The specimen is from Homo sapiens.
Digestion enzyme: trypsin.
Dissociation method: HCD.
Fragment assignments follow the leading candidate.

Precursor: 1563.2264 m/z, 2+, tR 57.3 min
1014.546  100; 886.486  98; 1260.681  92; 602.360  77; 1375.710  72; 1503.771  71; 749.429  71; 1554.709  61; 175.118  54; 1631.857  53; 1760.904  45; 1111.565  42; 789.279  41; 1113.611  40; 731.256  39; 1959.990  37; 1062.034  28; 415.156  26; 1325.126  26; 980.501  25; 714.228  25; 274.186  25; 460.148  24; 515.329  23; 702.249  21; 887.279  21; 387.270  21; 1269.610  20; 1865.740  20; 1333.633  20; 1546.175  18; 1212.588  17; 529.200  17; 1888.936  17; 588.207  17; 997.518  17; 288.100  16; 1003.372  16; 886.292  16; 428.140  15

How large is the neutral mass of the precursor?
Taking the proton mass 1.00728 off the m/z and then multiplying by 2 gives 3124.438 Da.

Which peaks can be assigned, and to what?
175.118 = y1, 274.186 = y2, 387.270 = y3, 515.329 = y4, 602.360 = y5, 749.429 = y6, 886.486 = y7, 1014.546 = y8, 1113.611 = y9, 1260.681 = y10, 1375.710 = y11, 1503.771 = y12, 1631.857 = y13, 1760.904 = y14, 1959.990 = y16, 980.501 = y16²⁺, 1062.034 = y17²⁺, 1111.565 = y18²⁺, 1212.588 = y20²⁺, 1269.610 = y21²⁺, 288.100 = b2, 460.148 = b4, 588.207 = b5, 702.249 = b6, 789.279 = b7, 1003.372 = b9, 1865.740 = b16, 997.518 = y8-NH3, 1325.126 = y22-NH3²⁺, 886.292 = b8-H2O, 887.279 = b8-NH3, 1554.709 = precursor-NH3²⁺, 415.156 = int NGDQ

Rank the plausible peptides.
{"(+42.01)-MNGDQNSDVYAQEKQDFVQHFSQIVR": 0.99}

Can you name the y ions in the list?
y1, y2, y3, y4, y5, y6, y7, y8, y9, y10, y11, y12, y13, y14, y16, y17, y18, y20 and y21.